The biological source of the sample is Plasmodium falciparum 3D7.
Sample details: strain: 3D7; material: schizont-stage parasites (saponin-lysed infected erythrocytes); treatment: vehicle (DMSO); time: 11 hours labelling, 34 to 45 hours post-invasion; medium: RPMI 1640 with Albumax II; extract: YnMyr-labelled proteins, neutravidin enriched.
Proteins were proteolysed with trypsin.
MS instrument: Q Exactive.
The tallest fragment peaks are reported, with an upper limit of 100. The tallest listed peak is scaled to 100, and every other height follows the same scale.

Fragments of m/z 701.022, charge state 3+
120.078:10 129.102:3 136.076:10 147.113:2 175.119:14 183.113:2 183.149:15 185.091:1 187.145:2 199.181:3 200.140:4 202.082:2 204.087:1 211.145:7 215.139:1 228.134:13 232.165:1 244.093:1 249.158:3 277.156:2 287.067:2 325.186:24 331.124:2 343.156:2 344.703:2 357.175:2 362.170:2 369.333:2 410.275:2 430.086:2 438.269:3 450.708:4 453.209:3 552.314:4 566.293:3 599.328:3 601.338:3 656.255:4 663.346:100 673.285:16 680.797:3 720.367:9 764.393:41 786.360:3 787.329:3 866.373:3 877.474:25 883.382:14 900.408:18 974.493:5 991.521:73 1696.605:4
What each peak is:
175.119  y1
453.209  y3
566.293  y4
663.346  y5
764.393  y6
877.474  y7
991.521  y8
601.338  y10++
228.134  b2
673.285  b6
786.360  b7
900.408  b8
974.493  y8-NH3
656.255  b6-NH3
883.382  b8-NH3
200.140  a2
183.149  internal PL-CO
187.145  internal IT-CO
202.082  internal SN
211.145  internal PL
215.139  internal IT
244.093  internal NE
249.158  internal LY-CO
277.156  internal LY
325.186  internal INP
331.124  internal SNE
357.175  internal NEI
438.269  internal INPL
136.076  imm Y
Proposed peptide: INDSNEINPLNITPLYDR (confidence 99%)
Chemical formula: C91H145N25O32
Monoisotopic mass: 2100.0487 Da
Bonds covered: 11 of 17
Protein: 20 kDa chaperonin (PF3D7_1333000, Q8IDZ8)